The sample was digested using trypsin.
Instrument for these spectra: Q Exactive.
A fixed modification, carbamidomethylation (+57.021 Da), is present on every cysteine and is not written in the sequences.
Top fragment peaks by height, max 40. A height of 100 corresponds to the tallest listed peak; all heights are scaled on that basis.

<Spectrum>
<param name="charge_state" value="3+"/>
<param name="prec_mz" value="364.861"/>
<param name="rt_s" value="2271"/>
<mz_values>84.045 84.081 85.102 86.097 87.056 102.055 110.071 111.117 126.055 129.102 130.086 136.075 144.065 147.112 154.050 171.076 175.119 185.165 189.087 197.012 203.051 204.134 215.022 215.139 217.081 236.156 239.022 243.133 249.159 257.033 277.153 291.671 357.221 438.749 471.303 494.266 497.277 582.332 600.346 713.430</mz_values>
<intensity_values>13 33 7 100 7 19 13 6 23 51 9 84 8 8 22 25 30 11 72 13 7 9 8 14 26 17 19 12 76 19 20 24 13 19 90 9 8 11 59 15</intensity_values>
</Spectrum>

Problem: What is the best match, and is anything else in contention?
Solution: SEYIEPAKR (prob. 99%)

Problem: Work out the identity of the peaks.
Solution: {"86.097": "imm L/I", "471.303": "y4", "136.075": "imm Y", "249.159": "internal YI-CO", "189.087": "a2", "600.346": "y5", "84.081": "imm K-NH3", "175.119": "y1", "217.081": "b2", "291.671": "y5-H2O^2", "277.153": "internal YI", "438.749": "y7^2", "102.055": "imm E", "236.156": "y4^2", "713.430": "y6", "215.139": "internal IE-CO", "357.221": "y6^2", "84.045": "imm E-H2O", "243.133": "internal IE", "582.332": "y5-H2O", "494.266": "y8-H2O^2"}

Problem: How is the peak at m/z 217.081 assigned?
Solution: m/z 217.081, ion b2, the first 2 residues (SE), charge 1+.

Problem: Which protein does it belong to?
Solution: Protein virilizer homolog (VIRMA, Q69YN4, Homo sapiens), residues 1606 to 1614 (shared; other genes: 1).